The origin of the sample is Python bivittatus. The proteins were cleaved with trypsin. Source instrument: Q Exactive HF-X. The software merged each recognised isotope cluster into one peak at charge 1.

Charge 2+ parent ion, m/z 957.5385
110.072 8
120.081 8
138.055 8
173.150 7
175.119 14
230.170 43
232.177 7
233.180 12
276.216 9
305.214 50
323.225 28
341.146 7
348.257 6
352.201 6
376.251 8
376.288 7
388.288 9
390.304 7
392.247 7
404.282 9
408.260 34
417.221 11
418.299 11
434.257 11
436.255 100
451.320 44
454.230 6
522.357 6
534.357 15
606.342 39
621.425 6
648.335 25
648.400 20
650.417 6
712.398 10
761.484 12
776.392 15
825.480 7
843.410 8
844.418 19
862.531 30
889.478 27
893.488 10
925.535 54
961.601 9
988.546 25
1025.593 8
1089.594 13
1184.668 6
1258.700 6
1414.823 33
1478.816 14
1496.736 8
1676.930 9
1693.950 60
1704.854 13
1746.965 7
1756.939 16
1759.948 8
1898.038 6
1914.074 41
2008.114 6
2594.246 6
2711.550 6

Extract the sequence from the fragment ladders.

Neutral mass 1913.062 Da (precursor m/z 957.5385, 2+).

y series | from C-terminus | start H2O + H+ (19.018):
y1 451.320: +432.302 = K(+304.21)
y3 712.398: +261.078 = perhaps C(+57.02) + T, or M(+15.99) + N (order unknown)
y4 825.480: +113.082 = L/I
y6 1025.593: +200.113 = perhaps L/I + S, or T + V (order unknown)
y 1478.816: +453.223 = a gap, left open
Last y ion to MH+: 435.25 = M with the terminal +304.21

b series, N-terminal residue first, counted from a proton (1.007):
b1 436.255: +435.248 = M with the terminal +304.21
b3 648.335: +212.080 = perhaps D + P (order unknown)
b4 776.392: +128.057 = Q
b5 889.478: +113.086 = L/I
b6 988.546: +99.068 = V
b7 1089.594: +101.048 = T

Putting the steps together: (+304.21)-M{212.080}QLVTL{261.078}K(+304.21). This is not a full sequence. Read L as L or I.

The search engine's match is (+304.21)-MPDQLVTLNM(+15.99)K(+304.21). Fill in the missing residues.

212.080: PD, 212.080 by calculation
261.078: NM(+15.99), 261.078 by calculation
Its calculated mass is 1913.061 Da, and the precursor gives 1913.062.

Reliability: very high, 99%
Peak labels:
451.32: y_1
712.40: y_3
825.48: y_4
1025.59: y_6
1478.82: y_10
436.26: b_1
648.34: b_3
776.39: b_4
889.48: b_5
988.55: b_6
1089.59: b_7
534.36: y_2-CH4SO
648.40: y_3-CH4SO
761.48: y_4-CH4SO
862.53: y_5-CH4SO
961.60: y_6-CH4SO
1414.82: y_10-CH4SO
1184.67: b_8-H2O
408.26: a_1
925.54: prec-CH4SO++
1914.07: prec
341.15: int. PDQ
454.23: int. PDQL
305.21: tag ion